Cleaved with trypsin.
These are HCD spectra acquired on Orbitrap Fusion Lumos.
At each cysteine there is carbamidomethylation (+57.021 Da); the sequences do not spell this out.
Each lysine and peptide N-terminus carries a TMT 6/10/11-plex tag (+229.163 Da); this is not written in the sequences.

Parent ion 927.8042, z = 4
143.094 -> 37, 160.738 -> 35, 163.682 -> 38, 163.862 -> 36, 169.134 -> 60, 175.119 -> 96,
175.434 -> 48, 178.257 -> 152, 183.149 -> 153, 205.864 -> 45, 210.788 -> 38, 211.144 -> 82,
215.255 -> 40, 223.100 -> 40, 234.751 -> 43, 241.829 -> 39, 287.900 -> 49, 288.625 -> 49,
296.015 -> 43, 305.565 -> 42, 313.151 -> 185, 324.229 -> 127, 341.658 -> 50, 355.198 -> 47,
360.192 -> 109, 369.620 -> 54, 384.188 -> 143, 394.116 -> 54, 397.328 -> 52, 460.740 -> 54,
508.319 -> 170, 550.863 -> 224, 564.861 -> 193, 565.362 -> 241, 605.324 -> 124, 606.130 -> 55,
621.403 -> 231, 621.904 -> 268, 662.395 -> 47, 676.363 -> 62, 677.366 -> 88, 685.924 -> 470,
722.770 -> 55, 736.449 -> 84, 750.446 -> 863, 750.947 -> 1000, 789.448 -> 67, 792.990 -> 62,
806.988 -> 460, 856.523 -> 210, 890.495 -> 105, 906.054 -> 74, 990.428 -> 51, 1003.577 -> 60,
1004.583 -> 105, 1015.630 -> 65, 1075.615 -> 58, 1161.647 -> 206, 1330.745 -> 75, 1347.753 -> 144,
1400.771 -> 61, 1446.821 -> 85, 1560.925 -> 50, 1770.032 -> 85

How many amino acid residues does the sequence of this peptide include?
Residues: 31.

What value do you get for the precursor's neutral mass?
3707.188 Da, where the mass equals 4 times (m/z − 1.00728).

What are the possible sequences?
KGGISNILEELVVQPLLVSVSALTLATETVR 0.99

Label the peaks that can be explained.
175.119 [y1], 605.324 [y5], 676.363 [y6], 789.448 [y7], 890.495 [y8], 1003.577 [y9], 1161.647 [y11], 1347.753 [y13], 1446.821 [y14], 1770.032 [y17], 1015.630 [b6], 508.319 [b6²⁺], 564.861 [b7²⁺], 621.403 [b8²⁺], 685.924 [b9²⁺], 750.446 [b10²⁺], 806.988 [b11²⁺], 856.523 [b12²⁺], 906.054 [b13²⁺], 183.149 [int PL-CO], 211.144 [int PL], 324.229 [int PLL], 565.362 [b7²⁺ 13C], 621.904 [b8²⁺ 13C], 750.947 [b10²⁺ 13C]

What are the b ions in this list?
b6, b7, b8, b9, b10, b11, b12 and b13.

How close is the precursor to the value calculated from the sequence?
Error in ppm: +0.6 (calculated m/z 927.8036).

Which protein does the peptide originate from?
T-complex protein 1 subunit delta (CCT4, P50991, Homo sapiens), residues 497 to 527 (shared; other genes: 1).

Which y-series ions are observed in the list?
y1, y5, y6, y7, y8, y9, y11, y13, y14 and y17.